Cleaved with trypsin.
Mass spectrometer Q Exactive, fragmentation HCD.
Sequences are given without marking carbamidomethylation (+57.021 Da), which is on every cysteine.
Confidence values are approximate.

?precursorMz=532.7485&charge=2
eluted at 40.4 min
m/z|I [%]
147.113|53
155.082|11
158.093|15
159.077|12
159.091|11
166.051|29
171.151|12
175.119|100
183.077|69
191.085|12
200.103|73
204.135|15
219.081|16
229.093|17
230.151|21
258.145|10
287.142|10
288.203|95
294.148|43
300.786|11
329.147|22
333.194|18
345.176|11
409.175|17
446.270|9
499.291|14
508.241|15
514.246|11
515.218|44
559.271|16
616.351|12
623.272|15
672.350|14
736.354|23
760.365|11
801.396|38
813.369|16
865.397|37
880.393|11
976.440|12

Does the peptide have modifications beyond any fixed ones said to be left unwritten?
Yes, list oxidation on M8.

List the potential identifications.
AQELDVDM[+15.9949]K (0.99)

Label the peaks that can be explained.
y1 = 147.11, b2-NH3 = 183.08, b2 = 200.10, y2-CH4SO = 230.15, y2 = 294.15, b3 = 329.15, y3-CH4SO = 345.18, y3 = 409.18, y4 = 508.24, y5-CH4SO = 559.27, y5 = 623.27, y6 = 736.35, y7-CH4SO = 801.40, y7 = 865.40

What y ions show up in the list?
y1, y2, y3, y4, y5, y6 and y7.

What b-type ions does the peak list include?
b2 and b3.

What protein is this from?
NADH dehydrogenase [ubiquinone] iron-sulfur protein 8, mitochondrial (Ndufs8, A0A8I6AL00), residues 70 to 78.